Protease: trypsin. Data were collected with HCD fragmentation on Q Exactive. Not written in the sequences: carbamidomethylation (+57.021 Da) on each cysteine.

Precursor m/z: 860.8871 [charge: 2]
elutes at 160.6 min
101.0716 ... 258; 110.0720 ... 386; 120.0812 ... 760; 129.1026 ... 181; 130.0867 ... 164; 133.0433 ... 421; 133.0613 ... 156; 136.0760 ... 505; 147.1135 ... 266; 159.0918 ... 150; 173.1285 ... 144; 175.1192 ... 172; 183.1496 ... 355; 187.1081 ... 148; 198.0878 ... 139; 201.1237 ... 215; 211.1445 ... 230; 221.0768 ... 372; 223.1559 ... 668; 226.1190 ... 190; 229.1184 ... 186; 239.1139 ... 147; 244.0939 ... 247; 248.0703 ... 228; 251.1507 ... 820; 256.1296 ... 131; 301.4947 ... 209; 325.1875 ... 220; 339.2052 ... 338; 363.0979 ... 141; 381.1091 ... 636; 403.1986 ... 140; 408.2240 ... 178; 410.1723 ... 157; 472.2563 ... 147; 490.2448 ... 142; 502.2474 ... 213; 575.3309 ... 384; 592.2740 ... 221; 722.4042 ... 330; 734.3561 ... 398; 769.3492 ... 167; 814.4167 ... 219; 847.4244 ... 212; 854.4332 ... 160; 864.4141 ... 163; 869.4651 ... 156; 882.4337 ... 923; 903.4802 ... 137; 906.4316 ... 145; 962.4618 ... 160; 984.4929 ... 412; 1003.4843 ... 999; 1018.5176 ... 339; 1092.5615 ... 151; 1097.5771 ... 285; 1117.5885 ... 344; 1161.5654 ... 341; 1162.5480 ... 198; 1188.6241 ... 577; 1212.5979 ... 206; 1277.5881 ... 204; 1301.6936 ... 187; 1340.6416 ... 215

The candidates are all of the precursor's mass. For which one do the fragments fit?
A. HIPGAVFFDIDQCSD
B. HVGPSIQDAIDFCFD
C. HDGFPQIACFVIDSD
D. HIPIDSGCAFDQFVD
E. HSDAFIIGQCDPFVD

A, namely HIPGAVFFDIDQCSD. Count of matched b and y ions: 9 for A, 1 for B, 1 for C, 1 for D and 0 for E.

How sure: 99%
What each peak is: immonium Q (101.0716), immonium H (110.0720), immonium F (120.0812), immonium C(cam) (133.0433), y2 (221.0768), a2 (223.1559), int. PGA (226.1190), b2 (251.1507), int. PGAV (325.1875), int. IPGA (339.2052), y3-H2O (363.0979), y3 (381.1091), int. FFD (410.1723), int. PGAVF (472.2563), b6 (575.3309), b7 (722.4042), b8 (869.4651), b9 (984.4929), b10 (1097.5771), b11 (1212.5979)